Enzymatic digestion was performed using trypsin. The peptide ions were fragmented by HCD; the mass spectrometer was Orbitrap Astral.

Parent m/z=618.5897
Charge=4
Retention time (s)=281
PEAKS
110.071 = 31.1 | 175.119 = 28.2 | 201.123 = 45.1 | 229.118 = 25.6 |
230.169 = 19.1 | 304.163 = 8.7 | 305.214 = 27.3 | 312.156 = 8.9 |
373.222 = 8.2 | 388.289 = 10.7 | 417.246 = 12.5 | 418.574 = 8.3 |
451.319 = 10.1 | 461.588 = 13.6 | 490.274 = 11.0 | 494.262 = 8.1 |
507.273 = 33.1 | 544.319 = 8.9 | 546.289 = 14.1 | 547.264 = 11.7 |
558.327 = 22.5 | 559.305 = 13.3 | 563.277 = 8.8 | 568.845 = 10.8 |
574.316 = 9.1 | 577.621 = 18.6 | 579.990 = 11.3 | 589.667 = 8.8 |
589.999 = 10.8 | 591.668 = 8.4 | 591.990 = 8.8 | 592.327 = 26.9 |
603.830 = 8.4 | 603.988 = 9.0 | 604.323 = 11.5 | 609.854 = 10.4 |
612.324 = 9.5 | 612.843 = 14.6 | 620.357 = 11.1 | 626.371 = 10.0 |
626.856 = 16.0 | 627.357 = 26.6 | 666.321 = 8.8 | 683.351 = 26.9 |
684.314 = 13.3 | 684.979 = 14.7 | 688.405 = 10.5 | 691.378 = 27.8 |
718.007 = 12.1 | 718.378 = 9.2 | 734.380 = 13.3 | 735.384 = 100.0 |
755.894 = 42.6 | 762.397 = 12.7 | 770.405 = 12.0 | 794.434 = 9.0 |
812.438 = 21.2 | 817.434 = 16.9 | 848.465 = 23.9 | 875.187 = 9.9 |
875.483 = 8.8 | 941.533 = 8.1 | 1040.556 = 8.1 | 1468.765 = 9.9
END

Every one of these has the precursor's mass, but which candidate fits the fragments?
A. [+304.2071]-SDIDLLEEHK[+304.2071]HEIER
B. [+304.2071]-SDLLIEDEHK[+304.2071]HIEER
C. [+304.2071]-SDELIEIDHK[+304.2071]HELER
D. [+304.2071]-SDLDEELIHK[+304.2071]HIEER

Answer: A
Matched b and y fragment ions: 15 for A, 10 for B, 9 for C and 10 for D.

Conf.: 99%
Fragment ions:
735.384,b4
201.123,internal DI-CO
755.894,y9²⁺
507.273,b2
110.071,immonium H
175.119,y1
691.378,y8²⁺
305.214,cleaved tag
683.351,y5
229.118,internal DI
848.465,b5
558.327,y6²⁺
812.438,y10²⁺
626.856,y7²⁺
546.289,y4
417.246,y3
620.357,b3
666.321,y5-NH3
304.163,y2
1040.556,y14²⁺